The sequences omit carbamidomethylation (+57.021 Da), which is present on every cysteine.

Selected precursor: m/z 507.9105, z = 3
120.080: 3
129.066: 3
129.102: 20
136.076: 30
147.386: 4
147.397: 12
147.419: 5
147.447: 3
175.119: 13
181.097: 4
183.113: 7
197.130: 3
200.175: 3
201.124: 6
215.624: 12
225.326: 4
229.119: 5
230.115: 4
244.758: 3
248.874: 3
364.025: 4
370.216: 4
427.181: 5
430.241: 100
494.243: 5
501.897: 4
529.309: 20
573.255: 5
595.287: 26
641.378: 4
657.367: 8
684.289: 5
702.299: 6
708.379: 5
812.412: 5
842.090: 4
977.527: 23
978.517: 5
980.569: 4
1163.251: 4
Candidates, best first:
* EVDTQEYQVPTGR	0.99
PTMs: none
Formula: C64H100N18O25
Monoisotopic mass: 1520.7107 Da
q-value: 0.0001
Organism: Trichoplusia ni
Observed mass: 1520.710 Da
Peaks accounted for: 136.076 -> immonium Y, 175.119 -> y1, 197.130 -> int. VP, 201.124 -> a2, 215.624 -> y4++, 229.119 -> b2, 230.115 -> int. TQ, 427.181 -> b4-H2O, 430.241 -> y4, 529.309 -> y5, 573.255 -> b5, 657.367 -> y6, 684.289 -> b6-H2O, 702.299 -> b6

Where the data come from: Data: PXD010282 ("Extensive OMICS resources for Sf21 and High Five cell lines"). The study covers Spodoptera frugiperda and Trichoplusia ni. Experimental condition: strain: High Five; material: cells; extract: tryptic peptides, high pH reversed-phase prefractionated; method: MaxQuant Andromeda peak list, HCD FTMS. The digesting enzyme was trypsin. Fragment peaks have been charge-reduced to 1+ wherever their charge could be determined.